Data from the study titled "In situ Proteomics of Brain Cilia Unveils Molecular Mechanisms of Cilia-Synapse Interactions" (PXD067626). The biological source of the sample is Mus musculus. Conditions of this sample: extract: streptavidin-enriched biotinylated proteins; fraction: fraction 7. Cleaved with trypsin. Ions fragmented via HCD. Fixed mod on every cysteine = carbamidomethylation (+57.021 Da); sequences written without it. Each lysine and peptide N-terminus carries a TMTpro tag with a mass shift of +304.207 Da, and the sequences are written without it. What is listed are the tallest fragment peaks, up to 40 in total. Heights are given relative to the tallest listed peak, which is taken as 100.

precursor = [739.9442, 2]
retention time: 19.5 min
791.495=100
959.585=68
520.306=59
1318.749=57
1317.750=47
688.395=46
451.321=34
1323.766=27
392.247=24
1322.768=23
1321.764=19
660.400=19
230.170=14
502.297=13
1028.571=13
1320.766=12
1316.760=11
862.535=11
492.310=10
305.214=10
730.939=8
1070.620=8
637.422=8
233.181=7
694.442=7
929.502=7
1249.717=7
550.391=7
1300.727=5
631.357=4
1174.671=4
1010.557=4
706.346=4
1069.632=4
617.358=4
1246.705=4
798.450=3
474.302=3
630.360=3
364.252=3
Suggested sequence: SQPAPGSVK (high, 99%)
Mods: only the fixed ones
Calculated monoisotopic mass: 1477.8750 Da
Explained intensity: 65%
Cleavages seen: 8 of 8
Order not shown by the fragments: none
What each peak is: {"y5+": 791.495, "y7+": 959.585, "b2+": 520.306, "b4+": 688.395, "y1+": 451.321, "b1+": 392.247, "a4+": 660.400, "b2-H2O+": 502.297, "b8+": 1028.571, "y6+": 862.535, "a2+": 492.310, "tag ion": 305.214, "prec-H2O++": 730.939, "y8-NH3+": 1070.620, "y3+": 637.422, "y4+": 694.442, "b7+": 929.502, "y2+": 550.391, "b8-H2O+": 1010.557, "y8-H2O+": 1069.632, "b3+": 617.358, "a1+": 364.252}